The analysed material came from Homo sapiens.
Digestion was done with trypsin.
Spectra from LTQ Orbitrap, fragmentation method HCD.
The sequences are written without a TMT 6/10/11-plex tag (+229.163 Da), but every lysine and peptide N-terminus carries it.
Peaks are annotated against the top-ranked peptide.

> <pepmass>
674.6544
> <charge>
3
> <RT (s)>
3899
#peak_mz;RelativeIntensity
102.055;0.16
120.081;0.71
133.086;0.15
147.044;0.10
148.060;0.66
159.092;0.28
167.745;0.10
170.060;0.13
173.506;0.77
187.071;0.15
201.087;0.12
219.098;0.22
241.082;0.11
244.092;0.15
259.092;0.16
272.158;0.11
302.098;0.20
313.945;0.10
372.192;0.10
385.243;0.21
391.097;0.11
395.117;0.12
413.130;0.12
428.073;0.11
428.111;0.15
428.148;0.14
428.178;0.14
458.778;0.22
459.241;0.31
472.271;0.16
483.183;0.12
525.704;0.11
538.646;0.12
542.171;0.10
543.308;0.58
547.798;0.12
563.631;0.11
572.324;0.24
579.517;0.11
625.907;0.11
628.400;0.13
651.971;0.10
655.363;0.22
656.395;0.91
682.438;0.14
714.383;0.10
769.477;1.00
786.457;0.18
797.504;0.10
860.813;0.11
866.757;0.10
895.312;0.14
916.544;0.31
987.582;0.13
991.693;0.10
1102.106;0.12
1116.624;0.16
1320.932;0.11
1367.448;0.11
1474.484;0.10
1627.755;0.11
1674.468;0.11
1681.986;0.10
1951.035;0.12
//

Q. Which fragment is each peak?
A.
148.060: y1
219.098: y2
472.271: b2
543.308: b3
656.395: b4
769.477: b5
916.544: b6
987.582: b7
1116.624: b8
201.087: y2-H2O
628.400: a4
302.098: int. EDG
102.055: E immonium
120.081: F immonium

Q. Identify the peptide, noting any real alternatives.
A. QNALLFAEEEDGEAGAE, probability 99%

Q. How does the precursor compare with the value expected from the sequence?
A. Error in ppm: -0.7 (calculated m/z 674.6549).